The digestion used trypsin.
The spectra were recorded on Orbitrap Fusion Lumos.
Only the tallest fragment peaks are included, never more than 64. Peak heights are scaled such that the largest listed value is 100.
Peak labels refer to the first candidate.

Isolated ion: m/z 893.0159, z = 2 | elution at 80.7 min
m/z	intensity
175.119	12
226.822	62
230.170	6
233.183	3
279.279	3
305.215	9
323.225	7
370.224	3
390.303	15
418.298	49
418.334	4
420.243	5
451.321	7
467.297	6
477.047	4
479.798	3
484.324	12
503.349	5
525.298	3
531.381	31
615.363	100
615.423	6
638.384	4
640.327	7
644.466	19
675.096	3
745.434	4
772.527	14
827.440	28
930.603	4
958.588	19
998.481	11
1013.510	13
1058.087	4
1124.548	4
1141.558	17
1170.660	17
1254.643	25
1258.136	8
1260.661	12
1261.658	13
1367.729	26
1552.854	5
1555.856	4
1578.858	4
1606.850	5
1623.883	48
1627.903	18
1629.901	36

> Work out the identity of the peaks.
[(175.119, "y1 +R"), (484.324, "y4 +PIV"), (615.363, "y5 +M"), (827.440, "y7 +PD"), (1013.510, "y9 +GE"), (1141.558, "y10 +Q"), (1254.643, "y11 +I"), (1367.729, "y12 +I"), (418.298, "b1 +(tmtpro)-L"), (531.381, "b2 +I"), (644.466, "b3 +I"), (772.527, "b4 +Q"), (958.588, "b6 +GE"), (1170.660, "b8 +PD"), (467.297, "y4-NH3"), (1124.548, "y10-NH3"), (390.303, "a1"), (305.215, "cleaved tag")]

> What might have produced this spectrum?
(tmtpro)-LIIQGEPDMPIVR (confident, 99%)

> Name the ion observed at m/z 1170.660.
m/z 1170.660 = b8; the first 8 residues (LIIQGEPD), charge 1+.

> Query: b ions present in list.
b1, b2, b3, b4, b6 and b8.

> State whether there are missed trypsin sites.
No, none.